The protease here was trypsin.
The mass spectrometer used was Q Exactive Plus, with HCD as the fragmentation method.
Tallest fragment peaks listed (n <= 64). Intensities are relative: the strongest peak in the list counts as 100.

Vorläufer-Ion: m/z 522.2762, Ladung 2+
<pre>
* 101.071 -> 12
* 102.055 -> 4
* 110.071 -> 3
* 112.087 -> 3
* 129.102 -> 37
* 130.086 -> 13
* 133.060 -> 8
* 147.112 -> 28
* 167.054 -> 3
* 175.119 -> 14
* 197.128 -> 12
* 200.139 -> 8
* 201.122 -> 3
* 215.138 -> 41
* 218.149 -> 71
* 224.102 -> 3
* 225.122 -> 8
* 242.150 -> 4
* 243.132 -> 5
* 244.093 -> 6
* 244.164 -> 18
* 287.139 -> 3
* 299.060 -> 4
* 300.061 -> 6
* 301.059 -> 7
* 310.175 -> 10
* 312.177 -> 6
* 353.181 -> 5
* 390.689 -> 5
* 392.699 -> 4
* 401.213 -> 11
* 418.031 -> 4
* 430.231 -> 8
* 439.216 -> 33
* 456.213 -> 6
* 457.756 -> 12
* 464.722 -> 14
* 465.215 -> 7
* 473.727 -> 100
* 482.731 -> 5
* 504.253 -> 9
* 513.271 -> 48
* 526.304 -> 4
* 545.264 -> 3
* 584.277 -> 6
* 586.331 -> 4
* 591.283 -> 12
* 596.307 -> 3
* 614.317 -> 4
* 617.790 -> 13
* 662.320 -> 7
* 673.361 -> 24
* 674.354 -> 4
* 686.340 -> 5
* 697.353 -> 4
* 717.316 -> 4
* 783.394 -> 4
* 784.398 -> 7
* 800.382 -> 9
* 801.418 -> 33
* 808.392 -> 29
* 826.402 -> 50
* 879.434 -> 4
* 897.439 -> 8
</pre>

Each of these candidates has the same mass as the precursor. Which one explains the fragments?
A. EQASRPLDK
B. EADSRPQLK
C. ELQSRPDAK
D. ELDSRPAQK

ELQSRPDAK, labeled C.

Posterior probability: 99%
Fragment annotation: y1 147.112, y2 218.149, y4 430.231, y5 586.331, y6 673.361, y7 801.418, y7^2+ 401.213, y8^2+ 457.756, b2 243.132, b7 826.402, b8 897.439, y1-18 129.102, y1-17 130.086, y2-18 200.139, y2-17 201.122, y7-17 784.398, y7-17^2+ 392.699, b2-18 225.122, b3-18 353.181, b5-18 596.307, b7-18 808.392, b8-18 879.434, a1 102.055, a2 215.138, p-18^2+ 513.271, internal-LQ 242.150, immonium Q 101.071, immonium R-17 112.087